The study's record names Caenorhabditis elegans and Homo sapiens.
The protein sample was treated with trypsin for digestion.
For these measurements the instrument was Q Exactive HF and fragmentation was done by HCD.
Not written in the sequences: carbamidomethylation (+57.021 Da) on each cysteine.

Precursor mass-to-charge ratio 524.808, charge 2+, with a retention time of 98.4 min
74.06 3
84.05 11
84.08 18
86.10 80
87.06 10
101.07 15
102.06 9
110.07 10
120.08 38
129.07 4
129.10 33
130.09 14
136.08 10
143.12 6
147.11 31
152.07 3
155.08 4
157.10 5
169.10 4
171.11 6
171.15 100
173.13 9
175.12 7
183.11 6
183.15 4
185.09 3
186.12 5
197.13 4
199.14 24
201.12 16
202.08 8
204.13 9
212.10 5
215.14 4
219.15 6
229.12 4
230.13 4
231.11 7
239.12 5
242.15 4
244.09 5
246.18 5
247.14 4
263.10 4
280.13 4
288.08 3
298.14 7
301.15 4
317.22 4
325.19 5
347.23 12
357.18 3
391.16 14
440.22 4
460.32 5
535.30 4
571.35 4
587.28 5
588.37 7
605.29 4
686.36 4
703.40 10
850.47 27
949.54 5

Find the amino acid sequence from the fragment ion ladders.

A precursor at m/z 524.808 with charge 2+ means a neutral mass of 1047.601 Da.

The y ladder begins at 19.018 (water plus a proton) and is read from the C-terminus:
y1 147.11: +128.09 = K
y2 246.18: +99.07 = V
y3 347.23: +101.05 = T
y4 460.32: +113.09 = L/I
y5 588.37: +128.05 = Q
y6 703.40: +115.03 = D
y7 850.47: +147.07 = F
y8 949.54: +99.07 = V
Step from the last y ion to MH+: 99.07 = V

The peptide in the match is VVFDQLTVK, at 1047.596 Da by calculation. The masses do not tell L from I, so that choice is not read from the ladders.

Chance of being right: 99%
Peaks accounted for: 74.06 = imm T; 84.05 = imm Q-17; 84.08 = imm K-17; 86.10 = imm L/I; 101.07 = imm Q; 120.08 = imm F; 129.10 = y1-18; 130.09 = y1-17; 147.11 = y1; 171.15 = a2; 173.13 = int TV-28; 183.11 = int TV-18; 197.13 = int LT-18; 199.14 = b2; 201.12 = int TV; 215.14 = int LT; 219.15 = int VF-28; 242.15 = int QL; 244.09 = int DQ; 246.18 = y2; 247.14 = int VF; 263.10 = int FD; 347.23 = y3; 357.18 = int DQL; 391.16 = int FDQ; 460.32 = y4; 571.35 = y5-17; 588.37 = y5; 703.40 = y6; 850.47 = y7; 949.54 = y8